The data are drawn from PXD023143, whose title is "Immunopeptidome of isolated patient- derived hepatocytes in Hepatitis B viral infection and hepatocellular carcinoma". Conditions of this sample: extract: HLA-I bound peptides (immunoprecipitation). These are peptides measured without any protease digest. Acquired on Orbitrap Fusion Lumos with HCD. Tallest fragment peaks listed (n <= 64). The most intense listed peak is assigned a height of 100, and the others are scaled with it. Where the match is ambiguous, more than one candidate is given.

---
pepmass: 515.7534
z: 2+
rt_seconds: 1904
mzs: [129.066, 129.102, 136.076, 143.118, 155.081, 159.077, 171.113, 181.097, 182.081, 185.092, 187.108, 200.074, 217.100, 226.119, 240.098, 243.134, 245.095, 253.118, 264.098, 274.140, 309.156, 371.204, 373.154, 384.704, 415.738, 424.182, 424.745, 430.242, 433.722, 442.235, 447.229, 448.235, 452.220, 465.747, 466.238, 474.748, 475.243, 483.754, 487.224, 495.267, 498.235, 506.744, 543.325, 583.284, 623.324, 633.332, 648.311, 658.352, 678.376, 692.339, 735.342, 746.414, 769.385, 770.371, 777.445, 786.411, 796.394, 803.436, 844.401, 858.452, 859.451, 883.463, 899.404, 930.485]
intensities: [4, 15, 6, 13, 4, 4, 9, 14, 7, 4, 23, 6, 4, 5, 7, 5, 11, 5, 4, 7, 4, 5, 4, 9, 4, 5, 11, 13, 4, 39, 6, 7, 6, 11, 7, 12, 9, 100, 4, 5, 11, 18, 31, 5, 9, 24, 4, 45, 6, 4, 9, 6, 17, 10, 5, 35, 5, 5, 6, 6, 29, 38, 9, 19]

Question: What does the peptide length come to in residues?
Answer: Residues: 9.

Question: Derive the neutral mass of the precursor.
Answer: From (m/z − 1.00728) × 2 we get 1029.492 Da.

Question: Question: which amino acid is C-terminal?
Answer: Residue: alanine (A).

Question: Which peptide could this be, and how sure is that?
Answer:
1. M[+15.9949]PQDLRSPA, 99%

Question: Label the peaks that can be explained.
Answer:
b2-64 181.097
y2 187.108
a2 217.100
b2 245.095
y3 274.140
b3-64 309.156
b3 373.154
y7-18(2+) 384.704
b4-64 424.182
y4 430.242
y8-17(2+) 433.722
y8(2+) 442.235
precursor-64(2+) 483.754
precursor-18(2+) 506.744
y5 543.325
y6 658.352
y7-17 769.385
y7 786.411
b7 844.401
y8 883.463

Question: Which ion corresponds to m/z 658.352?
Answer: m/z 658.352 is labelled y6, which refers to the last 6 residues (DLRSPA), charge 1+.

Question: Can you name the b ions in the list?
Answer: b2, b3 and b7.